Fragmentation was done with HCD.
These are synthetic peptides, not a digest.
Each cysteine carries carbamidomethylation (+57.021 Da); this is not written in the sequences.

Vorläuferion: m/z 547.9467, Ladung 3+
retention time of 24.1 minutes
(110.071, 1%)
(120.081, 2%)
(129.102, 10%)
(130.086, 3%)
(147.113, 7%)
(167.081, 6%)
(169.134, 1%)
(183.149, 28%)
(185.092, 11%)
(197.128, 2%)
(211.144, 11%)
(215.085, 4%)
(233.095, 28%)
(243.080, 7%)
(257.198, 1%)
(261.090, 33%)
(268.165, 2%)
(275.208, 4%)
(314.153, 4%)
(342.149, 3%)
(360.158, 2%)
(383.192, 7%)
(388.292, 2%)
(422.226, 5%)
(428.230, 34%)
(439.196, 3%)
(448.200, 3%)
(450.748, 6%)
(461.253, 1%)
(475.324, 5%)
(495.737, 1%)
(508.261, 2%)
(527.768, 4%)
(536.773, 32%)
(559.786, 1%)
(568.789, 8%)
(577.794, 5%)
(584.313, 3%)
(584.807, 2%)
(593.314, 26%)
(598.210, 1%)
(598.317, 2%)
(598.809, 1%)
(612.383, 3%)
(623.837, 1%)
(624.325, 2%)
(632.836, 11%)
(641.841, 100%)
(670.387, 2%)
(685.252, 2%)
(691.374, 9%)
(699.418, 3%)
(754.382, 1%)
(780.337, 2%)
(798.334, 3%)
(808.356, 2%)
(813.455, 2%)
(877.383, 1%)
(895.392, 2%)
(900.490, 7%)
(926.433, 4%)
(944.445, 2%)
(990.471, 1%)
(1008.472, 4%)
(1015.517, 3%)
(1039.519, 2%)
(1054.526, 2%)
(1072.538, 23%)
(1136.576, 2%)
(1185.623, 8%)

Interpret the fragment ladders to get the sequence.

The precursor is at m/z 547.9467, its charge is 3+, and its neutral mass is 1640.818 Da.

With water plus a proton (19.018) as the starting point, the y ladder from the C-terminus reads:
y1 147.113: +128.095 = K
y2 275.208: +128.095 = K
y3 388.292: +113.084 = L/I
y4 475.324: +87.032 = S
y5 612.383: +137.059 = H
y6 699.418: +87.035 = S
y7 813.455: +114.037 = N
y8 900.490: +87.035 = S
y9 1015.517: +115.027 = D
y10 1072.538: +57.021 = G
y11 1185.623: +113.085 = L/I
MH+ exceeds the last y ion by 456.20, corresponding to a gap, not read here

b ladder, read from the N-terminal end, beginning with a proton (1.007):
b2 261.090: +260.083 = a gap that may be E + M (this step gives no order)
b3 360.158: +99.068 = V

Joining the ladders at b 360.158 and y 1185.623: 97.05 = P

Result: (260.083 Da)VPLGDSNSHSLKK, incomplete where a mass is shown. L stands for leucine or isoleucine, which have the same mass.

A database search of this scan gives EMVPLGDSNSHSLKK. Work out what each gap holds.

Gap 260.083 -> EM (260.083)
Total: 1640.819 Da calculated, 1640.818 Da from the precursor.

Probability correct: 0.99
Labelled peaks: 147.113 [y1], 275.208 [y2], 388.292 [y3], 475.324 [y4], 612.383 [y5], 699.418 [y6], 813.455 [y7], 900.490 [y8], 450.748 [y8^2], 1015.517 [y9], 508.261 [y9^2], 1072.538 [y10], 536.773 [y10^2], 1185.623 [y11], 593.314 [y11^2], 641.841 [y12^2], 428.230 [y12^3], 691.374 [y13^2], 461.253 [y13^3], 261.090 [b2], 360.158 [b3], 129.102 [y1-H2O], 130.086 [y1-NH3], 257.198 [y2-H2O], 1054.526 [y10-H2O], 527.768 [y10-H2O^2], 584.313 [y11-H2O^2], 584.807 [y11-NH3^2], 632.836 [y12-H2O^2], 243.080 [b2-H2O], 342.149 [b3-H2O], 439.196 [b4-H2O], 233.095 [a2], 169.134 [int. VP-CO], 183.149 [int. PL-CO], 197.128 [int. VP], 211.144 [int. PL], 268.165 [int. PLG], 383.192 [int. PLGD], 110.071 [imm H]